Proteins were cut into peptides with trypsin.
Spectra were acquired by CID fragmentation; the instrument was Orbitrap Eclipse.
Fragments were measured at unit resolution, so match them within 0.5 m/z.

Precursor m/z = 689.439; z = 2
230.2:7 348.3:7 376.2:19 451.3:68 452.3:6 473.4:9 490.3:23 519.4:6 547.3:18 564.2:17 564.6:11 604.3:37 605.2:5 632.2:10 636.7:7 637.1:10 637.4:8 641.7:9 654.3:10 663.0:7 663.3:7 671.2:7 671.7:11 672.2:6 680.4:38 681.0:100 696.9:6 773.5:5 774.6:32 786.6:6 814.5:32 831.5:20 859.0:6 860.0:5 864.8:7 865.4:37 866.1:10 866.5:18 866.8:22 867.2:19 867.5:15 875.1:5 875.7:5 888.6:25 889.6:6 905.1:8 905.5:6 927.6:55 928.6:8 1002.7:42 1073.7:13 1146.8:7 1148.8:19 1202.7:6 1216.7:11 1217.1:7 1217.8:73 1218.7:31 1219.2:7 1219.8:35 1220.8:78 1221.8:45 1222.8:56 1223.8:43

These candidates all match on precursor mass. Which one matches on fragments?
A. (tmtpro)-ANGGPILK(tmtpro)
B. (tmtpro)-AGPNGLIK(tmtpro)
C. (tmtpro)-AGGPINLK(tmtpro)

Chosen: A ((tmtpro)-ANGGPILK(tmtpro)). Matched b and y ions: 12 for A, 7 for B and 9 for C.

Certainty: almost certain, 99%
Fragment annotation: {"348.3": "a1", "376.2": "b1", "451.3": "y1", "452.3": "y1+i", "473.4": "b2-NH3", "490.3": "b2", "519.4": "a3", "547.3": "b3", "564.6": "y2", "604.3": "b4", "605.2": "b4+i", "680.4": "parent-H2O^2", "774.6": "y4", "786.6": "a6", "814.5": "b6", "831.5": "y5", "888.6": "y6", "889.6": "y6+i", "927.6": "b7", "928.6": "b7+i", "1002.7": "y7"}